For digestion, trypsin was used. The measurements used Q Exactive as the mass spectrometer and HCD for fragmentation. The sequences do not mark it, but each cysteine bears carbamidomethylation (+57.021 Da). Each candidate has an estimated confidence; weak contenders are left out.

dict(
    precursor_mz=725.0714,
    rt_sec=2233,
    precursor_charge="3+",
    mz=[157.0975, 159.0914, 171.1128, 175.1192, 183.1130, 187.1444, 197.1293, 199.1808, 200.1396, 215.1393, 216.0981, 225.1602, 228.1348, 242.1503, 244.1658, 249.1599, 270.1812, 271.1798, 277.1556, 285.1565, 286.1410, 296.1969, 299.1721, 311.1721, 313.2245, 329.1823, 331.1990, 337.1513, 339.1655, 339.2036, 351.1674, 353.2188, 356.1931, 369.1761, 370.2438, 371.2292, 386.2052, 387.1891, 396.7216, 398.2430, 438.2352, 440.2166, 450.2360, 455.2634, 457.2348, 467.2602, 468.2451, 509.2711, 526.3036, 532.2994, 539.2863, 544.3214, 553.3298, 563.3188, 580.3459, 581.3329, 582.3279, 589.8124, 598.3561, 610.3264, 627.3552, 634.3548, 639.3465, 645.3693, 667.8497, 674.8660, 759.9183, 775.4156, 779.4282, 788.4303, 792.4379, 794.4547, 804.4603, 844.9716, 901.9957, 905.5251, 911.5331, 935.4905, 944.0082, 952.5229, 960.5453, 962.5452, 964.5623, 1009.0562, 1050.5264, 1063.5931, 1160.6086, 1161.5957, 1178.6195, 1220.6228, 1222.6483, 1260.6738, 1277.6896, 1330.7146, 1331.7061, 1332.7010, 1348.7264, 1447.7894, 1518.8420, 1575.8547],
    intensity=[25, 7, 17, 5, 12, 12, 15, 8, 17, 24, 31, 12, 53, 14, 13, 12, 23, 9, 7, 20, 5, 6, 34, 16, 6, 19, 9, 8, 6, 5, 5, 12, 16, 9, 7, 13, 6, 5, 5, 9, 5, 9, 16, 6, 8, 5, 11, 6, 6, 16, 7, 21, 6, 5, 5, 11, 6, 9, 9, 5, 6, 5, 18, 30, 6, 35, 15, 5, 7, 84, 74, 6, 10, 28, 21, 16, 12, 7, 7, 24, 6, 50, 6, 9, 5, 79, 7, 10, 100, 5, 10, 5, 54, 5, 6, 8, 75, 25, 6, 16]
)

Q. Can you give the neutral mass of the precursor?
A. Neutral mass = 3 × (m/z − 1.00728) = 2172.192 Da.

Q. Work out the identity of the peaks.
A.
244.17 → y2+ +PK
331.20 → y3+ +S
544.32 → y5+ +GR
645.37 → y6+ +T
792.44 → y7+ +F
396.72 → y7++
905.53 → y8+ +I
962.55 → y9+ +G
1063.59 → y10+ +T
532.30 → y10++
1178.62 → y11+ +D
589.81 → y11++
1277.69 → y12+ +V
639.35 → y12++
1348.73 → y13+ +A
674.87 → y13++
1447.79 → y14+ +V
1518.84 → y15+ +A
759.92 → y15++
1575.85 → y16+ +G
788.43 → y16++
844.97 → y17++ +L
902.00 → y18++ +N
952.52 → y19++ +T
1009.06 → y20++ +L
157.10 → b2+ +GV
270.18 → b3+ +L
371.23 → b4+ +T
598.36 → b6+ +NL
627.36 → y6-H2O+
775.42 → y7-NH3+
1160.61 → y11-H2O+
1161.60 → y11-NH3+
1330.71 → y13-H2O+
1331.71 → y13-NH3+
779.43 → y16-H2O++
944.01 → y19-NH3++
353.22 → b4-H2O+
467.26 → b5-H2O+
468.25 → b5-NH3+
580.35 → b6-H2O+
581.33 → b6-NH3+
171.11 → int LG
187.14 → int LT-CO
197.13 → int LT-H2O
200.14 → int NL-CO
215.14 → int LT
216.10 → int TN
228.13 → int NL
242.15 → int LGA
285.16 → int NLG
286.14 → int AVD
299.17 → int GAVA
311.17 → int LTN-H2O
329.18 → int LTN
356.19 → int NLGA
386.21 → int TNLG
387.19 → int AVDT
1332.70 → y13-NH3+ M+1

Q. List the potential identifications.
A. GVLTNLGAVAVDTGIFTGRSPK
Match confidence: almost certain, 99%
Close rivals: n/a

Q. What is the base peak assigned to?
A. m/z 1178.6195 is labelled y11+, which refers to the last 11 residues (DTGIFTGRSPK), charge 1+.

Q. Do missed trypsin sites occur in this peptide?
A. 1 skipped, after R19.